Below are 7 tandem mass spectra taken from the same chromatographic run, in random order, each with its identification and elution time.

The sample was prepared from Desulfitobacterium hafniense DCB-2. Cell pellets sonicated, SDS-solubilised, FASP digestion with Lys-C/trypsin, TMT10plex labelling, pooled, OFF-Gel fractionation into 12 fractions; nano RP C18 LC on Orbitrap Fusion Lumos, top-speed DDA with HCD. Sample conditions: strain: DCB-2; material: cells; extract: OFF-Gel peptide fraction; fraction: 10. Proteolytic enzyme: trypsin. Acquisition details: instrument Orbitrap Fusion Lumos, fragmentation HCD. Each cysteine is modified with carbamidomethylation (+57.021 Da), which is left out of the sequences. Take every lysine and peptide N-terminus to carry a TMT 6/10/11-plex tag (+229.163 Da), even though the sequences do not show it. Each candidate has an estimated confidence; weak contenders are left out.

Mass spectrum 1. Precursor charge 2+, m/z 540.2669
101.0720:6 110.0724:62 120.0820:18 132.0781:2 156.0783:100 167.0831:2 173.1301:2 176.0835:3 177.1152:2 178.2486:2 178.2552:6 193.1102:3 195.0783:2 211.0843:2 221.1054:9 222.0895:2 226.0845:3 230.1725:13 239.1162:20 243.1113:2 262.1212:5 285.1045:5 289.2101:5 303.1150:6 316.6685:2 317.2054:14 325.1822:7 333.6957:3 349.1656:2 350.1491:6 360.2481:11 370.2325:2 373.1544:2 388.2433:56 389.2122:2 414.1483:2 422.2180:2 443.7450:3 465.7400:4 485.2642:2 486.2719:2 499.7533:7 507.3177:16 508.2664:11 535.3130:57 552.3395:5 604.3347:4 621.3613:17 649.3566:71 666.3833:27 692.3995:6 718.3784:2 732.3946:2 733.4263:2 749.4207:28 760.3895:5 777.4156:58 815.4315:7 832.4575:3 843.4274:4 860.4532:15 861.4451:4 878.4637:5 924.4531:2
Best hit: SAFNQM[+15.9949]H - 99%
Ions assigned:
101.0720 6 imm. Q
110.0724 62 imm. H
120.0820 18 imm. F
132.0781 2 ?
156.0783 100 y1
167.0831 2 ?
173.1301 2 ?
176.0835 3 ?
177.1152 2 ?
178.2486 2 ?
178.2552 6 ?
193.1102 3 ?
195.0783 2 ?
211.0843 2 ?
221.1054 9 ?
222.0895 2 ?
226.0845 3 ?
230.1725 13 cleaved tag
239.1162 20 y2-CH4SO
243.1113 2 internal NQ
262.1212 5 internal FN
285.1045 5 y2-H2O
289.2101 5 a1
303.1150 6 y2
316.6685 2 ?
317.2054 14 b1
325.1822 7 ?
333.6957 3 ?
349.1656 2 ?
350.1491 6 ?
360.2481 11 a2
370.2325 2 b2-H2O
373.1544 2 ?
388.2433 56 b2
389.2122 2 ?
414.1483 2 y3-NH3
422.2180 2 ?
443.7450 3 ?
465.7400 4 ?
485.2642 2 ?
486.2719 2 ?
499.7533 7 ?
507.3177 16 a3
508.2664 11 precursor-CH4SO^2
535.3130 57 b3
552.3395 5 ?
604.3347 4 ?
621.3613 17 a4
649.3566 71 b4
666.3833 27 ?
692.3995 6 ?
718.3784 2 ?
732.3946 2 ?
733.4263 2 ?
749.4207 28 a5
760.3895 5 b5-NH3
777.4156 58 b5
815.4315 7 ?
832.4575 3 ?
843.4274 4 ?
860.4532 15 b6-CH4SO
861.4451 4 ?
878.4637 5 ?
924.4531 2 b6
Recorded at 48.9 min

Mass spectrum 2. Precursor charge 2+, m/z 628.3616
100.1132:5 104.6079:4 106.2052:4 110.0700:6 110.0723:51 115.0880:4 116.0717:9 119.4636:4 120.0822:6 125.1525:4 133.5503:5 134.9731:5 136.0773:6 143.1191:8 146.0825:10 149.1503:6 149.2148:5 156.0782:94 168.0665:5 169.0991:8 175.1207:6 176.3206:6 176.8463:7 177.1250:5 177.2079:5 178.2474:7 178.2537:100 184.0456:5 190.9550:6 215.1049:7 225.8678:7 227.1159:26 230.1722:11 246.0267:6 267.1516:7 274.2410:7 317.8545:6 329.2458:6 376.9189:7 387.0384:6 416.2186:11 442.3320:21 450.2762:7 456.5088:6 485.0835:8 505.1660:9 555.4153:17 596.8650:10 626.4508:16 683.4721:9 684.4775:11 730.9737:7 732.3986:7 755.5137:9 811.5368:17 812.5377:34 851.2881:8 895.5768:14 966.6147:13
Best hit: VIIAGAGM[+15.9949]AAH - 99%
Ions assigned:
100.1132 5 ?
104.6079 4 ?
106.2052 4 ?
110.0700 6 ?
110.0723 51 imm. H
115.0880 4 ?
116.0717 9 ?
119.4636 4 ?
120.0822 6 ?
125.1525 4 ?
133.5503 5 ?
134.9731 5 ?
136.0773 6 ?
143.1191 8 ?
146.0825 10 ?
149.1503 6 ?
149.2148 5 ?
156.0782 94 y1
168.0665 5 ?
169.0991 8 ?
175.1207 6 ?
176.3206 6 ?
176.8463 7 ?
177.1250 5 ?
177.2079 5 ?
178.2474 7 ?
178.2537 100 ?
184.0456 5 ?
190.9550 6 ?
215.1049 7 ?
225.8678 7 ?
227.1159 26 y2
230.1722 11 cleaved tag
246.0267 6 ?
267.1516 7 ?
274.2410 7 ?
317.8545 6 ?
329.2458 6 b1
376.9189 7 ?
387.0384 6 ?
416.2186 11 ?
442.3320 21 b2
450.2762 7 ?
456.5088 6 ?
485.0835 8 ?
505.1660 9 ?
555.4153 17 b3
596.8650 10 ?
626.4508 16 b4
683.4721 9 b5
684.4775 11 ?
730.9737 7 ?
732.3986 7 ?
755.5137 9 ?
811.5368 17 b7
812.5377 34 ?
851.2881 8 ?
895.5768 14 ?
966.6147 13 ?
Recorded at 73.5 min

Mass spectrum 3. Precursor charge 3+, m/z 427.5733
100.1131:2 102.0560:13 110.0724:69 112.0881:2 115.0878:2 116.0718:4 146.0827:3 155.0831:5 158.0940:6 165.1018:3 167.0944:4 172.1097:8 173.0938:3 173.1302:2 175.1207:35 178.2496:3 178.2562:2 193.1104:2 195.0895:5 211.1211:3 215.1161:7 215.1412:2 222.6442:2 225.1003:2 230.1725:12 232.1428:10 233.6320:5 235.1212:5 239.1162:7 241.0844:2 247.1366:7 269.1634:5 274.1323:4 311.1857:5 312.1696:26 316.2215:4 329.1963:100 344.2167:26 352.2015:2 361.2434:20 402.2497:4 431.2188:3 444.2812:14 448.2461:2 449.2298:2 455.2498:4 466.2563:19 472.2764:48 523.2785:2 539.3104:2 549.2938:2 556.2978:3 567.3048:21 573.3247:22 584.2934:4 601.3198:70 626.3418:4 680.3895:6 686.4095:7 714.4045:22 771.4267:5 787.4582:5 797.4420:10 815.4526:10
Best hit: NQELTHPGR - 99%
Ions assigned:
100.1131 2 ?
102.0560 13 imm. E
110.0724 69 imm. H
112.0881 2 imm. R-NH3
115.0878 2 ?
116.0718 4 ?
146.0827 3 ?
155.0831 5 internal PG
158.0940 6 y1-NH3
165.1018 3 y3^2
167.0944 4 ?
172.1097 8 ?
173.0938 3 ?
173.1302 2 ?
175.1207 35 y1
178.2496 3 ?
178.2562 2 ?
193.1104 2 ?
195.0895 5 ?
211.1211 3 internal TH-CO
215.1161 7 y2-NH3
215.1412 2 internal LT
222.6442 2 ?
225.1003 2 ?
230.1725 12 cleaved tag
232.1428 10 y2
233.6320 5 y4^2
235.1212 5 internal HP
239.1162 7 internal TH
241.0844 2 ?
247.1366 7 ?
269.1634 5 ?
274.1323 4 ?
311.1857 5 y3-H2O
312.1696 26 y3-NH3
316.2215 4 a1
329.1963 100 y3
344.2167 26 b1
352.2015 2 internal LTH
361.2434 20 ?
402.2497 4 ?
431.2188 3 ?
444.2812 14 a2
448.2461 2 y4-H2O
449.2298 2 y4-NH3
455.2498 4 b2-NH3
466.2563 19 y4
472.2764 48 b2
523.2785 2 ?
539.3104 2 ?
549.2938 2 y5-H2O
556.2978 3 ?
567.3048 21 y5
573.3247 22 a3
584.2934 4 b3-NH3
601.3198 70 b3
626.3418 4 ?
680.3895 6 y6
686.4095 7 a4
714.4045 22 b4
771.4267 5 ?
787.4582 5 a5
797.4420 10 b5-H2O
815.4526 10 b5
Recorded at 44.1 min

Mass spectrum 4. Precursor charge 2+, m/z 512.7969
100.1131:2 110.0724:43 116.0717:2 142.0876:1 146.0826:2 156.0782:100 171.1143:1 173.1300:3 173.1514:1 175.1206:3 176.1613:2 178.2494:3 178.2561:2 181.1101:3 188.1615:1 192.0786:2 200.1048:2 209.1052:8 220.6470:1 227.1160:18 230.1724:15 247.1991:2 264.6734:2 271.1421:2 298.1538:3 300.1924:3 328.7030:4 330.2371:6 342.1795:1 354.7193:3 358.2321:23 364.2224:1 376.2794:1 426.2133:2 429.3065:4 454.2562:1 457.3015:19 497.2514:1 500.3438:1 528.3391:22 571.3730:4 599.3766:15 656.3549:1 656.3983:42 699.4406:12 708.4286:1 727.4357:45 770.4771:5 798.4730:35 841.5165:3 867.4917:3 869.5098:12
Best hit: QVAAGAAAH - 99%
Ions assigned:
100.1131 2 ?
110.0724 43 imm. H
116.0717 2 ?
142.0876 1 ?
146.0826 2 ?
156.0782 100 y1
171.1143 1 internal VA
173.1300 3 ?
173.1514 1 ?
175.1206 3 ?
176.1613 2 ?
178.2494 3 ?
178.2561 2 ?
181.1101 3 ?
188.1615 1 ?
192.0786 2 ?
200.1048 2 internal AAG
209.1052 8 y2-H2O
220.6470 1 ?
227.1160 18 y2
230.1724 15 cleaved tag
247.1991 2 ?
264.6734 2 ?
271.1421 2 internal AAGA
298.1538 3 y3
300.1924 3 ?
328.7030 4 ?
330.2371 6 a1
342.1795 1 ?
354.7193 3 ?
358.2321 23 b1
364.2224 1 ?
376.2794 1 ?
426.2133 2 y5
429.3065 4 a2
454.2562 1 ?
457.3015 19 b2
497.2514 1 y6
500.3438 1 a3
528.3391 22 b3
571.3730 4 ?
599.3766 15 b4
656.3549 1 ?
656.3983 42 b5
699.4406 12 a6
708.4286 1 ?
727.4357 45 b6
770.4771 5 a7
798.4730 35 b7
841.5165 3 a8
867.4917 3 ?
869.5098 12 b8
Recorded at 44.8 min

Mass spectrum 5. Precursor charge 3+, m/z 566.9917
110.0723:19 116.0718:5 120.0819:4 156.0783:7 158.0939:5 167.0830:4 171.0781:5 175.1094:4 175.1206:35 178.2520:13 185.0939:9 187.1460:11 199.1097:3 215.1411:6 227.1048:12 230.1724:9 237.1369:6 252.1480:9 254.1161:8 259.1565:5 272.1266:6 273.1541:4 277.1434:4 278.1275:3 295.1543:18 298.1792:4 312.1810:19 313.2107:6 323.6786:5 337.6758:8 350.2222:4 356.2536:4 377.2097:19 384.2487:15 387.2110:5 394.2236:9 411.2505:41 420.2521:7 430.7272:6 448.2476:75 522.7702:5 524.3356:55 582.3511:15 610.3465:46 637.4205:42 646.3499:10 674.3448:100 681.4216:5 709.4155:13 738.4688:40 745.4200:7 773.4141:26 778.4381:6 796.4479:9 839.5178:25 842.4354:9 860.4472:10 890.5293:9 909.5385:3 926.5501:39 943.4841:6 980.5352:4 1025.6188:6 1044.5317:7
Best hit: M[+15.9949]APEVSTTLIVHR - 99%
Ions assigned:
110.0723 19 imm. H
116.0718 5 ?
120.0819 4 ?
156.0783 7 ?
158.0939 5 y1-NH3
167.0830 4 ?
171.0781 5 ?
175.1094 4 ?
175.1206 35 y1
178.2520 13 ?
185.0939 9 ?
187.1460 11 internal TL-CO
199.1097 3 internal PE-CO
215.1411 6 internal TL
227.1048 12 internal PE
230.1724 9 cleaved tag
237.1369 6 internal VH
252.1480 9 ?
254.1161 8 ?
259.1565 5 ?
272.1266 6 ?
273.1541 4 ?
277.1434 4 ?
278.1275 3 ?
295.1543 18 y2-NH3
298.1792 4 ?
312.1810 19 y2
313.2107 6 ?
323.6786 5 ?
337.6758 8 ?
350.2222 4 internal IVH
356.2536 4 ?
377.2097 19 b1
384.2487 15 b2-CH4SO
387.2110 5 ?
394.2236 9 y3-NH3
411.2505 41 y3
420.2521 7 a2
430.7272 6 ?
448.2476 75 b2
522.7702 5 ?
524.3356 55 y4
582.3511 15 ?
610.3465 46 b4-CH4SO
637.4205 42 y5
646.3499 10 a4
674.3448 100 b4
681.4216 5 ?
709.4155 13 b5-CH4SO
738.4688 40 y6
745.4200 7 a5
773.4141 26 b5
778.4381 6 ?
796.4479 9 b6-CH4SO
839.5178 25 y7
842.4354 9 b6-H2O
860.4472 10 b6
890.5293 9 ?
909.5385 3 ?
926.5501 39 y8
943.4841 6 b7-H2O
980.5352 4 ?
1025.6188 6 y9
1044.5317 7 b8-H2O
Recorded at 75.4 min

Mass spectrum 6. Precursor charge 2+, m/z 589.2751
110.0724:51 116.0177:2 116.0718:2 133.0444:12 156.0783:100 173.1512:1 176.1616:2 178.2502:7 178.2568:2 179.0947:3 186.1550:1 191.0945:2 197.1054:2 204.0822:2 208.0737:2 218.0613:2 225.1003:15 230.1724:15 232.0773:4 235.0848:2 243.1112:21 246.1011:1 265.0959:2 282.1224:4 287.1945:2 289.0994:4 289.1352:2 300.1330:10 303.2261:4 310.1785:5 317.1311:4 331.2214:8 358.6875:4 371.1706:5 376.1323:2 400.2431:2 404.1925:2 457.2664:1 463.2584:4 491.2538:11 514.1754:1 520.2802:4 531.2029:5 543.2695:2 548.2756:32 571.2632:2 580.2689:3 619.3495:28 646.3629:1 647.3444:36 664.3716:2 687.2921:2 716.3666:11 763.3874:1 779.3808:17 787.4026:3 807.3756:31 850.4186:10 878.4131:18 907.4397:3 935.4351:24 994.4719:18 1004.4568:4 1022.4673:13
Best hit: TCGVCAGSH - 99%
Ions assigned:
110.0724 51 imm. H
116.0177 2 ?
116.0718 2 ?
133.0444 12 imm. C(cam)
156.0783 100 y1
173.1512 1 ?
176.1616 2 ?
178.2502 7 ?
178.2568 2 ?
179.0947 3 ?
186.1550 1 ?
191.0945 2 ?
197.1054 2 ?
204.0822 2 internal CA-CO
208.0737 2 ?
218.0613 2 internal CG
225.1003 15 y2-H2O
230.1724 15 cleaved tag
232.0773 4 internal CA
235.0848 2 ?
243.1112 21 y2
246.1011 1 ?
265.0959 2 ?
282.1224 4 y3-H2O
287.1945 2 ?
289.0994 4 internal CAG
289.1352 2 ?
300.1330 10 y3
303.2261 4 a1
310.1785 5 ?
317.1311 4 internal CGV
331.2214 8 b1
358.6875 4 ?
371.1706 5 y4
376.1323 2 internal CAGS
400.2431 2 ?
404.1925 2 ?
457.2664 1 ?
463.2584 4 a2
491.2538 11 b2
514.1754 1 ?
520.2802 4 a3
531.2029 5 y5
543.2695 2 ?
548.2756 32 b3
571.2632 2 ?
580.2689 3 precursor-H2O^2
619.3495 28 a4
646.3629 1 ?
647.3444 36 b4
664.3716 2 ?
687.2921 2 y7
716.3666 11 ?
763.3874 1 ?
779.3808 17 a5
787.4026 3 ?
807.3756 31 b5
850.4186 10 a6
878.4131 18 b6
907.4397 3 a7
935.4351 24 b7
994.4719 18 a8
1004.4568 4 b8-H2O
1022.4673 13 b8
Recorded at 44.6 min

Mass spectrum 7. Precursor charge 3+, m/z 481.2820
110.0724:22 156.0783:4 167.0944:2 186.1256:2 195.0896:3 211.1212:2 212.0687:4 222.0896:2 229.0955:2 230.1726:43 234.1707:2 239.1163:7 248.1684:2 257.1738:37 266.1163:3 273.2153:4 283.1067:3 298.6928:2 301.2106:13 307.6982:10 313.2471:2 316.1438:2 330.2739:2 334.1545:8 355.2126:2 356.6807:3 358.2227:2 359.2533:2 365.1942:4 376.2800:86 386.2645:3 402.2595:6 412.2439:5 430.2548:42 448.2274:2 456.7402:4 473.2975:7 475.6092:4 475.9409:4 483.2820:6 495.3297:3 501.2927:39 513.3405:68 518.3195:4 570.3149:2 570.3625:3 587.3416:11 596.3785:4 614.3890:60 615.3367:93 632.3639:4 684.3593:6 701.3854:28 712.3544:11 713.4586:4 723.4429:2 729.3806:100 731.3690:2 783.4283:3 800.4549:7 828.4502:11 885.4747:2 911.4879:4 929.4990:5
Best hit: AEANNVTHK - 99%
Ions assigned:
110.0724 22 imm. H
156.0783 4 ?
167.0944 2 ?
186.1256 2 ?
195.0896 3 ?
211.1212 2 internal TH-CO
212.0687 4 ?
222.0896 2 ?
229.0955 2 internal NN
230.1726 43 cleaved tag
234.1707 2 ?
239.1163 7 internal TH
248.1684 2 ?
257.1738 37 y2^2
266.1163 3 ?
273.2153 4 a1
283.1067 3 ?
298.6928 2 y3-H2O^2
301.2106 13 b1
307.6982 10 y3^2
313.2471 2 ?
316.1438 2 ?
330.2739 2 ?
334.1545 8 ?
355.2126 2 ?
356.6807 3 ?
358.2227 2 ?
359.2533 2 y1-NH3
365.1942 4 ?
376.2800 86 y1
386.2645 3 ?
402.2595 6 a2
412.2439 5 b2-H2O
430.2548 42 b2
448.2274 2 ?
456.7402 4 ?
473.2975 7 a3
475.6092 4 precursor-NH3^3
475.9409 4 precursor-NH3^3 M+1
483.2820 6 b3-H2O
495.3297 3 y2-H2O
501.2927 39 b3
513.3405 68 y2
518.3195 4 ?
570.3149 2 ?
570.3625 3 ?
587.3416 11 a4
596.3785 4 y3-H2O
614.3890 60 y3
615.3367 93 b4
632.3639 4 ?
684.3593 6 ?
701.3854 28 a5
712.3544 11 b5-NH3
713.4586 4 y4
723.4429 2 ?
729.3806 100 b5
731.3690 2 ?
783.4283 3 ?
800.4549 7 a6
828.4502 11 b6
885.4747 2 ?
911.4879 4 b7-H2O
929.4990 5 b7
Recorded at 48.3 min